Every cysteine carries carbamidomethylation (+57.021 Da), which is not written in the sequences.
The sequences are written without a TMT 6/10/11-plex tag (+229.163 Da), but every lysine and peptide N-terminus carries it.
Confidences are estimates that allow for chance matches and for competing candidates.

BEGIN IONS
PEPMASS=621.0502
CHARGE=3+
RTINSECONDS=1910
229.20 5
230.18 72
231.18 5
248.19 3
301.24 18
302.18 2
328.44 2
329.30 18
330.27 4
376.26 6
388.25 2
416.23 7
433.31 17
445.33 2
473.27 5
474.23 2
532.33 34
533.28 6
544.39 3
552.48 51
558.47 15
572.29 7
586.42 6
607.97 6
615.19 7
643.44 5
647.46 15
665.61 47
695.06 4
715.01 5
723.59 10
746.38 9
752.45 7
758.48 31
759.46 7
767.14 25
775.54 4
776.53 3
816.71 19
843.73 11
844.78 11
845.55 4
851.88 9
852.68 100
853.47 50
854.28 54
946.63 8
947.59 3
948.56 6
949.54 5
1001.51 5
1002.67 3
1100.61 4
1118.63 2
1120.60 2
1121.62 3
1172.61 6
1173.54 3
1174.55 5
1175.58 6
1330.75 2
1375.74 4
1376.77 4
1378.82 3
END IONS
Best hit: VSGLGDKVDVGK, 99%
Mods: only the fixed ones; Elemental formula: C74[13C]12H148N17[15N]3O24; Theoretical neutral mass: 1860.1289 Da; Intensity explained: 42%; Protein: Filamin-A (Flna, Q8BTM8); Taxon: Mus musculus; Neutral mass: 1860.129 Da
Fragment assignments: 376.26 (y1) | 433.31 (y2) | 532.33 (y3) | 647.46 (y4) | 746.38 (y5) | 552.48 (y6(2+)) | 695.06 (y9(2+)) | 723.59 (y10(2+)) | 767.14 (y11(2+)) | 329.30 (b1) | 473.27 (b3) | 586.42 (b4) | 643.44 (b5) | 758.48 (b6) | 558.47 (b7(2+)) | 607.97 (b8(2+)) | 665.61 (b9(2+)) | 301.24 (a1) | 388.25 (a2) | 445.33 (a3) | 474.23 (b3 isotope) | 533.28 (y3 isotope) | 759.46 (b6 isotope)

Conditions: Organism of origin: Mus musculus. The proteins had been digested by trypsin. MS used: Orbitrap Eclipse. The fragment scans are low resolution (about ±0.5 m/z).